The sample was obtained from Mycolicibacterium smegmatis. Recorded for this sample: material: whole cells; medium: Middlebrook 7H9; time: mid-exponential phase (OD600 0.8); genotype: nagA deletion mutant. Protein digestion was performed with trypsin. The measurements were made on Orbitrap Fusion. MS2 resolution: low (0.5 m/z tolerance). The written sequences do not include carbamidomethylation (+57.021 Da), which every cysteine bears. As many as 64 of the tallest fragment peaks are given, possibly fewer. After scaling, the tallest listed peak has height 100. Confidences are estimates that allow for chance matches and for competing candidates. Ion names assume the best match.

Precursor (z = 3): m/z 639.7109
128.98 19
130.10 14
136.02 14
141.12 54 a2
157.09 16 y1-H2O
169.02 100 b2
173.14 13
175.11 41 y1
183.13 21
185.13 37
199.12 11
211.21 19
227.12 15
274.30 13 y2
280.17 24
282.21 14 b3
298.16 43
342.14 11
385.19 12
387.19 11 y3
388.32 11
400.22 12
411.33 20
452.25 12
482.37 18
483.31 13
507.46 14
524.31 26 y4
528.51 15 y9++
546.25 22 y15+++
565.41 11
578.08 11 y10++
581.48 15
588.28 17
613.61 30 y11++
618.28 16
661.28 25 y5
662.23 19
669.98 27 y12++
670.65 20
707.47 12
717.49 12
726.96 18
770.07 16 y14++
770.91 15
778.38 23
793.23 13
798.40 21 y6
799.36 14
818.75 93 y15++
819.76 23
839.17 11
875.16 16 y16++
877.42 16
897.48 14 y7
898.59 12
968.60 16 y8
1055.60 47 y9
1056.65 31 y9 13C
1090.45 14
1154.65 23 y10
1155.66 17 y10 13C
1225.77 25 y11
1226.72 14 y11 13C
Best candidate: APIPSLLAVSAVHHHLVR
Certainty: very high
Runners-up: n/a
Modified residues: none | Mass error: +0.0 ppm | Backbone bonds with an ion: 15 of 17 | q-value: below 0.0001 | Protein: Ferredoxin-dependent glutamate synthase 1 (MSMEG_3225, A0QXA1) | Organism: Mycolicibacterium smegmatis